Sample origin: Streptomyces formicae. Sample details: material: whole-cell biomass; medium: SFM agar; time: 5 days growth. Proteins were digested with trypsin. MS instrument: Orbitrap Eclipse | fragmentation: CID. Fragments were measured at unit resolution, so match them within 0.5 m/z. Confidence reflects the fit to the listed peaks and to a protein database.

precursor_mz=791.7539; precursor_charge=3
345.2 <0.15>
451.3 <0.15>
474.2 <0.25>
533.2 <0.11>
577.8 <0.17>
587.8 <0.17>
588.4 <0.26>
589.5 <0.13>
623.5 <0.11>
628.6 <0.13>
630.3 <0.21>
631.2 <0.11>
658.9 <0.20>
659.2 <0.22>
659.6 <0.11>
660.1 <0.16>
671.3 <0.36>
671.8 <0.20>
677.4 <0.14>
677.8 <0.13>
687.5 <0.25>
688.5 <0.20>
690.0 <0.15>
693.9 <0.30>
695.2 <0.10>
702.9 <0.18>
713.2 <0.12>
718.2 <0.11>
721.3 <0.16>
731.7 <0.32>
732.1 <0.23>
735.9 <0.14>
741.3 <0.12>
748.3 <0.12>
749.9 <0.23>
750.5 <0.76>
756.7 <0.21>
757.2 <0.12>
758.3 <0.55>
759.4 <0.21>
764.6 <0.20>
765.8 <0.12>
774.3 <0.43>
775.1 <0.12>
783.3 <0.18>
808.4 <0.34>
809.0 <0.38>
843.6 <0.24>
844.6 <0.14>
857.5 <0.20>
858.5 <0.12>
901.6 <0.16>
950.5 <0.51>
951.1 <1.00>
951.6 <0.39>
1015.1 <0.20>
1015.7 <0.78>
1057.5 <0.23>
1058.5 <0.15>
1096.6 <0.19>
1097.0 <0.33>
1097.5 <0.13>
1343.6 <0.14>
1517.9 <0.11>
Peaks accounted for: 758.3: y6, 950.5: b17²⁺, 808.4: b14²⁺, 1097.0: b19²⁺, 588.4: b3, 474.2: y3, 687.5: b4, 843.6: b6, 749.9: b13-H2O²⁺, 1057.5: y9, 659.2: b11²⁺, 630.3: y5, 759.4: y6+i, 857.5: y7, 1015.1: b18²⁺, 1058.5: y9+i, 345.2: y2, 844.6: b6+i, 589.5: b3+i, 858.5: y7+i, 741.3: y6-NH3, 631.2: y5+i, 623.5: b10²⁺
First choice: [TMTpro]-VAIVGVGNC[Carbamidomethyl]AASLVQGVEYY [probable]
Modified residues: a TMTpro tag on the N-terminus and carbamidomethylation on C9
Calculated monoisotopic mass: 2372.2371 Da
Precursor mass error: +1.2 ppm
Backbone bonds with an ion: 11 of 19
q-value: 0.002
Precursor neutral mass: 2372.240 Da
Termini: one end was not made by the enzyme